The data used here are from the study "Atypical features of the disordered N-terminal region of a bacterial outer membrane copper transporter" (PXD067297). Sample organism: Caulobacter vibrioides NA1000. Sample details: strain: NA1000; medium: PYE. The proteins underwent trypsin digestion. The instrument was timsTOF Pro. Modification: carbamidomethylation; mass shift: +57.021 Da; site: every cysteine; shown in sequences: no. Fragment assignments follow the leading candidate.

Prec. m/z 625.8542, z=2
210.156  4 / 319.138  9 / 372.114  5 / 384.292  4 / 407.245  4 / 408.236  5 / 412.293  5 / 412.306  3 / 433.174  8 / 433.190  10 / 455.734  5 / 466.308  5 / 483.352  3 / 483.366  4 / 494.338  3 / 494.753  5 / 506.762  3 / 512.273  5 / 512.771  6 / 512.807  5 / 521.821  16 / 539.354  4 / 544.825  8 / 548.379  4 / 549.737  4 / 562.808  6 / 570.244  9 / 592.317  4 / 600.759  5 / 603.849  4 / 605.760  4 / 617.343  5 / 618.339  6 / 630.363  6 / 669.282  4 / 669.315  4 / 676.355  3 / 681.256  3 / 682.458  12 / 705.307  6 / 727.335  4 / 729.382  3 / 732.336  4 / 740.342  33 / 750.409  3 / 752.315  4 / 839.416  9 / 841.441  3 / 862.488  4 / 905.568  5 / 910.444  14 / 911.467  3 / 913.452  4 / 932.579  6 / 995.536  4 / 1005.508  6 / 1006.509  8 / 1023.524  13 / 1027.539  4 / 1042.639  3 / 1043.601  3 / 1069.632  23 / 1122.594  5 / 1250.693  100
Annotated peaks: y2 +HY (319.138) | y3 +N (433.190) | y4 +H (570.244) | y5 +V (669.315) | y6 +A (740.342) | y7 +V (839.416) | y8 +A (910.444) | y8++ (455.734) | y9 +L (1023.524) | y9++ (512.273) | y10 +V (1122.594) | b4 (412.293) | b9 (932.579) | b10 +H (1069.632) | y9-NH3 (1006.509) | b2-H2O (210.156) | b5-NH3 (494.338) | precursor-NH3++ (617.343) | y9++ isotope (512.771)
Ranked matches:
- KVLAVAVHNHY | 0.99
Modifications: none; Precursor error: +0.6 ppm; Backbone bonds with an ion: 10 of 10; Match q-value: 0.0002; From protein: ATP-dependent Clp protease ATP-binding subunit ClpX (clpX, B8GX14); Protein positions: 85-95; Measured neutral mass: 1249.694 Da